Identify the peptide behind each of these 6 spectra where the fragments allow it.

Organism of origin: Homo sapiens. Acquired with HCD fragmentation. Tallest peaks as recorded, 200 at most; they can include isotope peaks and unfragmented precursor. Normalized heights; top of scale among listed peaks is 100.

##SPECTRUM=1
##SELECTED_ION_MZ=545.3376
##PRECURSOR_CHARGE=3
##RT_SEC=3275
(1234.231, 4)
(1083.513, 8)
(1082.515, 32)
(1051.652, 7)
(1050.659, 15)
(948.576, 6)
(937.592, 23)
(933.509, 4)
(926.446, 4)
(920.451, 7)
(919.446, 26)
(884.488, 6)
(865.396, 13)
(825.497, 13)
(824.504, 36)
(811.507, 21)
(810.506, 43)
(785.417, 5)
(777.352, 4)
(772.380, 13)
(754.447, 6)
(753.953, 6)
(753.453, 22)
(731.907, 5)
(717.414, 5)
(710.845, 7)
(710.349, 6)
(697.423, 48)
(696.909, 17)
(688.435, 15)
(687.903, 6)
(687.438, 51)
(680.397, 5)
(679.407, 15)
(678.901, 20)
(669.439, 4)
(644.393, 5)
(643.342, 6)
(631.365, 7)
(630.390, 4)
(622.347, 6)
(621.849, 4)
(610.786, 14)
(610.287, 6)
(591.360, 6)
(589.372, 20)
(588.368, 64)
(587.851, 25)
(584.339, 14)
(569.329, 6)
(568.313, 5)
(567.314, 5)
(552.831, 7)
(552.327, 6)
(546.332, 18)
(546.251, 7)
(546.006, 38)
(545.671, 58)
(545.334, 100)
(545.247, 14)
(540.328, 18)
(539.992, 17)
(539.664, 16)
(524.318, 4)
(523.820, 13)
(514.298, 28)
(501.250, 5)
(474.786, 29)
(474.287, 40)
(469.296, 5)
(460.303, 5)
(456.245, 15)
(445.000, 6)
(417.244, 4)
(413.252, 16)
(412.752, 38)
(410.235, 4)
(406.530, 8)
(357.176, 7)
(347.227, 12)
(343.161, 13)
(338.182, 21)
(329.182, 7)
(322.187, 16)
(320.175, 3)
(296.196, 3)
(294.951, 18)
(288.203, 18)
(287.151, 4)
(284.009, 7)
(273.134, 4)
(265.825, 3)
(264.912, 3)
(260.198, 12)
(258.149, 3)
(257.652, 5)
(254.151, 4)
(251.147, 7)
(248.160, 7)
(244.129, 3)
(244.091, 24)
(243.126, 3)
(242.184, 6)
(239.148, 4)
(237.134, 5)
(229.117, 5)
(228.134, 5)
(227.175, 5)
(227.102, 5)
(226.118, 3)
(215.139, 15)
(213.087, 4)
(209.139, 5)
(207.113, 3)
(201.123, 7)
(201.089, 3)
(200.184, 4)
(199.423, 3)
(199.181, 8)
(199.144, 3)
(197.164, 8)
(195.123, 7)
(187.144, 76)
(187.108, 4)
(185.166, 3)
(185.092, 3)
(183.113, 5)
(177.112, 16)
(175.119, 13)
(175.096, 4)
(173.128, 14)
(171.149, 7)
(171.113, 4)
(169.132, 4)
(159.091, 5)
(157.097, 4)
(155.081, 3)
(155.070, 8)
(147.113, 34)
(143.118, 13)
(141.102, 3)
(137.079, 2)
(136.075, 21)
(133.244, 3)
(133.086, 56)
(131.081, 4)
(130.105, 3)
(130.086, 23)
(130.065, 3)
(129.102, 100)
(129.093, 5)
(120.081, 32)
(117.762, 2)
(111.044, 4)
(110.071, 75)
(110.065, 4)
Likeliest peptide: KLDQVIIHVGALSLK (prob. 99%)
What each peak is: 110.071 (H immonium); 129.102 (y1-H2O); 130.086 (y1-NH3); 130.105 (y1-H2O isotope); 147.113 (y1); 157.097 (int. VG); 173.128 (int. LS-CO); 183.113 (int. LS-H2O); 199.181 (int. II-CO); 201.123 (int. LS); 209.139 (int. HV-CO); 227.175 (int. II); 228.134 (int. QV); 229.117 (int. LD); 237.134 (int. HV); 242.184 (b2); 244.091 (int. DQ); 251.147 (int. IH); 260.198 (y2); 329.182 (int. GALS); 343.161 (int. DQV); 347.227 (y3); 357.176 (int. LDQ); 412.752 (y8^2); 413.252 (y8^2 isotope); 456.245 (int. LDQV); 469.296 (y9^2); 474.287 (b8^2); 474.786 (b8^2 isotope); 523.820 (b9^2); 524.318 (b9^2 isotope); 539.664 (precursor-NH3^3); 545.334 (precursor^3); 545.671 (precursor^3 isotope); 546.006 (precursor^3 2nd isotope); 552.327 (b10^2); 552.831 (b10^2 isotope); 567.314 (b5-NH3); 584.339 (b5); 587.851 (b11^2); 588.368 (y6); 589.372 (y6 isotope); 630.390 (y12-H2O^2); 644.393 (b12^2); 678.901 (b13-H2O^2); 679.407 (b13-H2O^2 isotope); 680.397 (b6-NH3); 687.438 (y7); 687.903 (b13^2); 688.435 (y7 isotope); 696.909 (y13^2); 697.423 (b6); 753.453 (y14^2); 753.953 (y14^2 isotope); 810.506 (b7); 811.507 (b7 isotope); 824.504 (y8); 937.592 (y9); 1050.659 (y10)

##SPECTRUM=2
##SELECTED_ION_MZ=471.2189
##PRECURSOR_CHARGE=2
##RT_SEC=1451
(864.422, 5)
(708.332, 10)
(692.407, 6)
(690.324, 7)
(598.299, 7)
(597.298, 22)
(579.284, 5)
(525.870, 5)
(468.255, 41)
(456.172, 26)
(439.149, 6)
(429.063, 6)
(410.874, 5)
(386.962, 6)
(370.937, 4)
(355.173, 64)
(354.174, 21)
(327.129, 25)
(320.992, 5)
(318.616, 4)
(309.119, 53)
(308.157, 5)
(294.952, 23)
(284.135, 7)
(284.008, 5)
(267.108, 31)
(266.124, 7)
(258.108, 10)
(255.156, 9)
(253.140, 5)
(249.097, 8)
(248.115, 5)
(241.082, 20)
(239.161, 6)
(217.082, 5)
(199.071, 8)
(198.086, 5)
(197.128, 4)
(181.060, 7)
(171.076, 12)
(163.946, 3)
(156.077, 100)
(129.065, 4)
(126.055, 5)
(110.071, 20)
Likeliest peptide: ESQELAQH (prob. 99%)
What each peak is: 110.071 (H immonium); 156.077 (y1); 199.071 (b2-H2O); 217.082 (b2); 258.108 (int. QE); 266.124 (y2-H2O); 267.108 (y2-NH3); 284.135 (y2); 327.129 (b3-H2O); 354.174 (y6-H2O^2); 355.173 (y3); 456.172 (b4-H2O); 468.255 (y4); 579.284 (y5-H2O); 597.298 (y5); 598.299 (y5 isotope); 708.332 (y6-NH3)

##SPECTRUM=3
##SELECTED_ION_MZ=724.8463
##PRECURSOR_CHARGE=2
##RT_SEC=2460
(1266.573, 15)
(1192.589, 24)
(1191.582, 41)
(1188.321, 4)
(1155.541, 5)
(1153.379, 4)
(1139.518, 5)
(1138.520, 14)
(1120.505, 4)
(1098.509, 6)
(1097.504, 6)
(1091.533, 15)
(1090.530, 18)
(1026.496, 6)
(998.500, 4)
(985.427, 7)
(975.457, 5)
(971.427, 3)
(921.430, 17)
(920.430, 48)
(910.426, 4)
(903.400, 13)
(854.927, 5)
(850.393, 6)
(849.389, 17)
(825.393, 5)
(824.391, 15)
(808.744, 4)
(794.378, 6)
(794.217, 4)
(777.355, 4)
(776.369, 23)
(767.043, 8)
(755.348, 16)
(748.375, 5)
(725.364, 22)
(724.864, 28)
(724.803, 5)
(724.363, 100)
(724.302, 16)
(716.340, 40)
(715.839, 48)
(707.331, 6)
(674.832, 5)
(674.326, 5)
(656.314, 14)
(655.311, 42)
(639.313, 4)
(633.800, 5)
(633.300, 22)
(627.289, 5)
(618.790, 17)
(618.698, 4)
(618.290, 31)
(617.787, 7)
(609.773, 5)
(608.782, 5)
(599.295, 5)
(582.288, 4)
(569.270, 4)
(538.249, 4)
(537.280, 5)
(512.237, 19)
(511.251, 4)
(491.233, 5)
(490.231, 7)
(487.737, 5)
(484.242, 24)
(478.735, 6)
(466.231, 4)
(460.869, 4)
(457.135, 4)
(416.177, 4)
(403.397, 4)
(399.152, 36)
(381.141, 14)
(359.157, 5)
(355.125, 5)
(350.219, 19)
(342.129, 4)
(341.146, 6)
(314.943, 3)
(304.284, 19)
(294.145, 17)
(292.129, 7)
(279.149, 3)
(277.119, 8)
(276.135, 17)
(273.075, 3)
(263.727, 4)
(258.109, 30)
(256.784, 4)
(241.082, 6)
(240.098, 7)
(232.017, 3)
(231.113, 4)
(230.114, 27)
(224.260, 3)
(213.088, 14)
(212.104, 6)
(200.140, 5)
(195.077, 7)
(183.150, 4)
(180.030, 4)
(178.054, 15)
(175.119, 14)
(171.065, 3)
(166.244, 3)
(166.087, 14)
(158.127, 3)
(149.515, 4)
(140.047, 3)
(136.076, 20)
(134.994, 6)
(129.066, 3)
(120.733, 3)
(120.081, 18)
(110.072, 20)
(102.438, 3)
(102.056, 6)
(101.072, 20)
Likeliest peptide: QETGIAGHPTYQF (prob. 99%)
What each peak is: 101.072 (a1); 102.056 (E immonium); 110.072 (H immonium); 120.081 (F immonium); 129.066 (int. AG); 136.076 (Y immonium); 166.087 (y1); 230.114 (a2); 240.098 (b2-H2O); 241.082 (b2-NH3); 258.109 (b2); 276.135 (y2-H2O); 277.119 (y2-NH3); 292.129 (int. YQ); 294.145 (y2); 341.146 (b3-H2O); 342.129 (b3-NH3); 359.157 (b3); 399.152 (b4-NH3); 416.177 (b4); 487.737 (b10-H2O^2); 490.231 (int. PTYQ); 491.233 (int. PTYQ isotope); 511.251 (b5-H2O); 512.237 (b5-NH3); 569.270 (b11-H2O^2); 582.288 (b6-H2O); 633.300 (b12-H2O^2); 633.800 (b12-H2O^2 isotope); 639.313 (b7-H2O); 655.311 (y5); 656.314 (y5 isotope); 715.839 (precursor-H2O^2); 716.340 (precursor-H2O^2 isotope); 776.369 (b8-H2O); 777.355 (b8-NH3); 794.378 (b8); 849.389 (y7); 850.393 (y7 isotope); 903.400 (y8-NH3); 920.430 (y8); 921.430 (y8 isotope); 975.457 (b10-NH3); 1090.530 (y10); 1091.533 (y10 isotope); 1138.520 (b11-NH3); 1139.518 (b11-NH3 isotope); 1155.541 (b11); 1191.582 (y11); 1192.589 (y11 isotope); 1266.573 (b12-NH3)

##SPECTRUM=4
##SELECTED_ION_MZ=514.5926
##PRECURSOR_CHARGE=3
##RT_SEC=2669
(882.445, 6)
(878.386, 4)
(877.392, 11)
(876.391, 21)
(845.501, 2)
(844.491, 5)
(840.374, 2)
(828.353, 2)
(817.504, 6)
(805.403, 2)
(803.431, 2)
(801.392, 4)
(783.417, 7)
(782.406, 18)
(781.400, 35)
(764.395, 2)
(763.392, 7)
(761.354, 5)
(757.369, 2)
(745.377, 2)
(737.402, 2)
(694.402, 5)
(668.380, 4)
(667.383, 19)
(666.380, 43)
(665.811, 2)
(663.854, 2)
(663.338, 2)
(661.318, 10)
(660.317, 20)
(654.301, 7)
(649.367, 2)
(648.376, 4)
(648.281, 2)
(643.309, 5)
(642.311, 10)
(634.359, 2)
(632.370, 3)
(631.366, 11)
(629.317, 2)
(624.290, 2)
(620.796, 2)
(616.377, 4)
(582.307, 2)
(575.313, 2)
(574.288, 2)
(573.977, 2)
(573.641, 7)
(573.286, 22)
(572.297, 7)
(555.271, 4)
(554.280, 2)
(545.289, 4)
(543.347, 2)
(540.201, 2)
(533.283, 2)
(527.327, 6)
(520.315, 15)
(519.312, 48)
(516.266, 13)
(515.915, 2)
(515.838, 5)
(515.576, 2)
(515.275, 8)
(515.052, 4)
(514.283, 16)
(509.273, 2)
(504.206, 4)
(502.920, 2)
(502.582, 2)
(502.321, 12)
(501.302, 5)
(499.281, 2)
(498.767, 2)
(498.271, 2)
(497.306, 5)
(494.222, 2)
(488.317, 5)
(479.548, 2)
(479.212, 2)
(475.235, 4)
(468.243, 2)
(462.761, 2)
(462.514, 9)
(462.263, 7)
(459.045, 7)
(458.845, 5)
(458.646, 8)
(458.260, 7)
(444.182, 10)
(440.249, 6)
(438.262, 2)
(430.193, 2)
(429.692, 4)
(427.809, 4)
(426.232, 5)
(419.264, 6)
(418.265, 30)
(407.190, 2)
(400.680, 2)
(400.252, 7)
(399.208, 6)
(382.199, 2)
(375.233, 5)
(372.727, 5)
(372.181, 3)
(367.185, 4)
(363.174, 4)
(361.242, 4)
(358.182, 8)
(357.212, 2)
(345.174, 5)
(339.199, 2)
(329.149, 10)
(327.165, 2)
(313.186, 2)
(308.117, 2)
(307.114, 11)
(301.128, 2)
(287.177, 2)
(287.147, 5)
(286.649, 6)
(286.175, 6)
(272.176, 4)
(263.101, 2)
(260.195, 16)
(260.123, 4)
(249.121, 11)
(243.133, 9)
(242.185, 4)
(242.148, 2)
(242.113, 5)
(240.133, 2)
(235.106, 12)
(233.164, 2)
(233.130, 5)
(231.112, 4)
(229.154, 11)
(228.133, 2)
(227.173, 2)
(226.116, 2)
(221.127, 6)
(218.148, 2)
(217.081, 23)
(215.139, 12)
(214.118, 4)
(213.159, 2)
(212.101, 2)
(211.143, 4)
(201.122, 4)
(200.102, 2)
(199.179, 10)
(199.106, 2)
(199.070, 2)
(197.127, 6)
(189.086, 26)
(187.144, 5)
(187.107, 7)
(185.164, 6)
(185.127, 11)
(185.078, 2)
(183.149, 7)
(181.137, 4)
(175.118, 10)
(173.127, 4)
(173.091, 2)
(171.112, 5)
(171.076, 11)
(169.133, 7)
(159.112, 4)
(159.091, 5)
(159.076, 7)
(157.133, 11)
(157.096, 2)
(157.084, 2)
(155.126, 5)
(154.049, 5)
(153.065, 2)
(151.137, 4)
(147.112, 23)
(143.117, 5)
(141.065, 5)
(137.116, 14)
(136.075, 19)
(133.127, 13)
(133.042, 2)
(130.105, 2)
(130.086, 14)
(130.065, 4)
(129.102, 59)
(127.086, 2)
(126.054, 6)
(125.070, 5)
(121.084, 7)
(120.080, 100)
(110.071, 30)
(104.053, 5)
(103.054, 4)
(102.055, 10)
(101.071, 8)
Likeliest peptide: SEKLDSTDFTGTIK (prob. 99%)
What each peak is: 102.055 (E immonium); 120.080 (F immonium); 121.084 (F immonium isotope); 129.102 (y1-H2O); 130.086 (y1-NH3); 130.105 (y1-H2O isotope); 141.065 (int. TG-H2O); 147.112 (y1); 159.076 (int. TG); 173.091 (b3^2); 187.144 (int. TI-CO); 189.086 (a2); 197.127 (int. TI-H2O); 199.070 (b2-H2O); 201.122 (y4-NH3^2); 215.139 (int. TI); 217.081 (b2); 221.127 (int. FT-CO); 231.112 (int. FT-H2O); 235.106 (int. DF-CO); 242.113 (int. TGT-H2O); 242.185 (y2-H2O); 249.121 (int. FT); 260.123 (int. TGT); 260.195 (y2); 263.101 (int. DF); 287.147 (b5^2); 327.165 (b3-H2O); 345.174 (b3); 357.212 (int. KLD); 361.242 (y3); 372.181 (b7-H2O^2); 382.199 (y7-H2O^2); 400.252 (y4-H2O); 407.190 (int. FTGT); 418.265 (y4); 419.264 (y4 isotope); 429.692 (b8-H2O^2); 430.193 (b8-H2O^2 isotope); 440.249 (b4-H2O); 458.260 (b4); 501.302 (y5-H2O); 519.312 (y5); 520.315 (y5 isotope); 545.289 (a5); 555.271 (b5-H2O); 573.286 (b5); 574.288 (b5 isotope); 642.311 (b6-H2O); 643.309 (b6-H2O isotope); 648.376 (y6-H2O); 660.317 (b6); 661.318 (b6 isotope); 666.380 (y6); 667.383 (y6 isotope); 763.392 (y7-H2O); 764.395 (y7-H2O isotope); 781.400 (y7); 782.406 (y7 isotope); 876.391 (b8); 877.392 (b8 isotope); 882.445 (y8)

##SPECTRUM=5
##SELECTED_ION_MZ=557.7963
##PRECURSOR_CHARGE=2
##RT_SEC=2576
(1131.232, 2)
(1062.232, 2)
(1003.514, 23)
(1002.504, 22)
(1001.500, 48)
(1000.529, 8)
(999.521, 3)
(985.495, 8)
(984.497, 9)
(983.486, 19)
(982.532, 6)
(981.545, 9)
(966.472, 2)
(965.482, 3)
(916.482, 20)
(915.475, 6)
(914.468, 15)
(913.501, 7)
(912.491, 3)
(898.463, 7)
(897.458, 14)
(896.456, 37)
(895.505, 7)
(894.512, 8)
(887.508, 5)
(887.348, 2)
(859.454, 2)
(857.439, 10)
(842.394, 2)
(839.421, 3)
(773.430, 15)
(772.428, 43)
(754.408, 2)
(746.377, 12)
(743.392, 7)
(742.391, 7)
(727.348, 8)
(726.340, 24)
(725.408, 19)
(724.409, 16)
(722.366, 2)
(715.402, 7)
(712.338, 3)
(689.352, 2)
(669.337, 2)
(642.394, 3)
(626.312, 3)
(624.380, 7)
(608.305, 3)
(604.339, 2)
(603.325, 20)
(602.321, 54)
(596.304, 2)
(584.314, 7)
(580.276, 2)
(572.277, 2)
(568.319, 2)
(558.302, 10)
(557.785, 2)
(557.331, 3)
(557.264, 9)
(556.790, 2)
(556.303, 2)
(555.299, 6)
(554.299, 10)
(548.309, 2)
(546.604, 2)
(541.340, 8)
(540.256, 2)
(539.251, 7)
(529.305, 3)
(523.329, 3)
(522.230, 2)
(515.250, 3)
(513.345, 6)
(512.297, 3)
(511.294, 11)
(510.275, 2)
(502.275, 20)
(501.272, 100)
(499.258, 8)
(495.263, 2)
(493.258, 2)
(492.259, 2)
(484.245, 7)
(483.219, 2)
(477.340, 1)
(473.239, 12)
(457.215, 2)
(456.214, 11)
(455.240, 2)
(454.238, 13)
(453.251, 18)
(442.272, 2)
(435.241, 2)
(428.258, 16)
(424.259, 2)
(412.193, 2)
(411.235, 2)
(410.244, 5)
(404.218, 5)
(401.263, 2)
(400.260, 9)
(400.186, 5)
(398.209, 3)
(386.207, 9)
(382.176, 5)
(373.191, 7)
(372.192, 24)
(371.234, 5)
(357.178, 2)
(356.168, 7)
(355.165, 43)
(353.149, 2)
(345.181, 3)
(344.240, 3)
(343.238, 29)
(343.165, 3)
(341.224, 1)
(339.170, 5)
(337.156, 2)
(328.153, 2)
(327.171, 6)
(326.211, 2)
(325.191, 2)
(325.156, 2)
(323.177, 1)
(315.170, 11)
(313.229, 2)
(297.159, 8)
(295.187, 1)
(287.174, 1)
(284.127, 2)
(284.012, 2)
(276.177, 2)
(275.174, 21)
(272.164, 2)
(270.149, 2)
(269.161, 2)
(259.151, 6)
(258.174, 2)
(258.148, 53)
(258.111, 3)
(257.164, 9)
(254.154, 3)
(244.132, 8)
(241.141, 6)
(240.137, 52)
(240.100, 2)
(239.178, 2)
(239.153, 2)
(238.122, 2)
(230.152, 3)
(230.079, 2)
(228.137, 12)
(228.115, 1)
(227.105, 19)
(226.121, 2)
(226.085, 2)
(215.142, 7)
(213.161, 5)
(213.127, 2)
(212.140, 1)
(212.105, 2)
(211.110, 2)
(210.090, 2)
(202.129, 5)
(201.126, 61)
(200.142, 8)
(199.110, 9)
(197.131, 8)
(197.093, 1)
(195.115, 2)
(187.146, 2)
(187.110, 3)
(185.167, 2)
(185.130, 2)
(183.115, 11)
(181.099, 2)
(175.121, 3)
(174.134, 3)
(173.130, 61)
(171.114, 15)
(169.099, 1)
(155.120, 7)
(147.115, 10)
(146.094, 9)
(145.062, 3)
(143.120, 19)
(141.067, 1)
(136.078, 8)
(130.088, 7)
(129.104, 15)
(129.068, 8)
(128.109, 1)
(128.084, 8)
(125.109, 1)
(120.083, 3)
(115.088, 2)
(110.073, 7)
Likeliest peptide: [Acetyl]-ASRRTPEQK (prob. 90%)
What each peak is: 129.104 (y1-H2O); 130.088 (y1-NH3); 147.115 (y1); 257.164 (y2-H2O); 258.148 (y2-NH3); 259.151 (y2-NH3 isotope); 275.174 (y2); 276.177 (y2 isotope); 328.153 (int. TPE); 337.156 (int. PEQ-H2O); 355.165 (int. PEQ); 356.168 (int. PEQ isotope); 386.207 (y3-H2O); 404.218 (y3); 456.214 (int. TPEQ); 457.215 (int. TPEQ isotope); 484.245 (y4-NH3); 501.272 (y4); 502.275 (y4 isotope); 584.314 (y5-H2O); 602.321 (y5); 603.325 (y5 isotope)

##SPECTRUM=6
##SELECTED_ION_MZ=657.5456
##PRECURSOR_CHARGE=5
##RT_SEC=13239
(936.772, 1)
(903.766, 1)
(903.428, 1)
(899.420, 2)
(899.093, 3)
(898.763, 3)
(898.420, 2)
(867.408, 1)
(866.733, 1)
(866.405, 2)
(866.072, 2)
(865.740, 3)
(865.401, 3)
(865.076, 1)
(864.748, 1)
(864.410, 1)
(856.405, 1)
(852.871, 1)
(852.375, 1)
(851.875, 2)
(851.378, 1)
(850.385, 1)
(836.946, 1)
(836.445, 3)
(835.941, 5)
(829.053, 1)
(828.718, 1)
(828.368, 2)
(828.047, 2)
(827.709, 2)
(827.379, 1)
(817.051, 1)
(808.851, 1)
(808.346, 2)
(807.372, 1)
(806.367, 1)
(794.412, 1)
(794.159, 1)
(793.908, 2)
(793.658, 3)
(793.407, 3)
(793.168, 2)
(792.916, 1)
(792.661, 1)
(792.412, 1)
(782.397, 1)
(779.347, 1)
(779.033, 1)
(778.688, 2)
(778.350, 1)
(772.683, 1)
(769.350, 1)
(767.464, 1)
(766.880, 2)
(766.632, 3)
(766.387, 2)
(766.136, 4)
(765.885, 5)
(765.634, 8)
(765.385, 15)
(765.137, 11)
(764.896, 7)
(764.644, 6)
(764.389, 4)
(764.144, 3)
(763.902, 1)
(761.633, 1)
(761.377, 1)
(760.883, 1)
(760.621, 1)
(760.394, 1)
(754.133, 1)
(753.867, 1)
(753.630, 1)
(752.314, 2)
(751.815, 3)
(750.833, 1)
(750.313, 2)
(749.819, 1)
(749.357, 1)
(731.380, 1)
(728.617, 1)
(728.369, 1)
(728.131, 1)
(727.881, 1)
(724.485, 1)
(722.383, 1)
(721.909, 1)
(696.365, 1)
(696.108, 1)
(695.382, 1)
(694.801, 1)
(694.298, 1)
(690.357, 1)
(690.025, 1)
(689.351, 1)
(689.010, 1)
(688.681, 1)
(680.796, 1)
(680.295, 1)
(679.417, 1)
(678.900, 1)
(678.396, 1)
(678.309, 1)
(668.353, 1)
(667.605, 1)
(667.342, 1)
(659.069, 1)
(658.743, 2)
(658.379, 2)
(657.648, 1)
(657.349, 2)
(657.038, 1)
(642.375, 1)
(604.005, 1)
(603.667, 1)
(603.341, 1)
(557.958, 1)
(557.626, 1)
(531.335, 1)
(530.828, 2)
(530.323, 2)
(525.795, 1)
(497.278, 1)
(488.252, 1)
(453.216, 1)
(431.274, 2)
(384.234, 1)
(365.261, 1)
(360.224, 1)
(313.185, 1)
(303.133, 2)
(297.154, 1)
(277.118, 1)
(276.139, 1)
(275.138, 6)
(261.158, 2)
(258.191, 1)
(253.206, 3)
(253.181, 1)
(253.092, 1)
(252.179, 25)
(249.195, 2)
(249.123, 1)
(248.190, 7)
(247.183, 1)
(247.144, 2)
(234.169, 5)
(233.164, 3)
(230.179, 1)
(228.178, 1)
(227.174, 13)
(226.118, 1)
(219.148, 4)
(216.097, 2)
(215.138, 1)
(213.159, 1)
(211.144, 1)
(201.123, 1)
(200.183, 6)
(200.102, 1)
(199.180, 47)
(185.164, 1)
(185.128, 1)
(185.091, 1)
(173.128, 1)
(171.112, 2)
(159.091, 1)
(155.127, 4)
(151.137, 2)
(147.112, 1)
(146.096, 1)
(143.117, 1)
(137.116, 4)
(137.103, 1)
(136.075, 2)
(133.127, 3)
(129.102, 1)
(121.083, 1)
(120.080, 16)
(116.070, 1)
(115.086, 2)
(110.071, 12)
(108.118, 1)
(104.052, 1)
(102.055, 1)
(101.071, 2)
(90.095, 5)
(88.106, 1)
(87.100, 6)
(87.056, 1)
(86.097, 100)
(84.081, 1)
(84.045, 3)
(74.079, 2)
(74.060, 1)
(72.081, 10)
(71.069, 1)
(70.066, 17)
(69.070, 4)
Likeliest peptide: [Acetyl]-RHAALVLFNRLPWGPYQALNC[Carbamidomethyl]PDYVGIT (prob. 60%)
What each peak is: 70.066 (P immonium); 71.069 (P immonium isotope); 72.081 (V immonium); 74.060 (T immonium); 84.045 (Q-NH3 immonium); 86.097 (L/I immonium); 87.056 (N immonium); 87.100 (L/I immonium isotope); 101.071 (Q immonium); 102.055 (y1-H2O); 110.071 (H immonium); 120.080 (F immonium); 121.083 (F immonium isotope); 136.075 (Y immonium); 159.091 (W immonium); 215.138 (y2-H2O); 313.185 (int. QAL); 384.234 (int. NRL); 667.342 (y6); 764.389 (y7)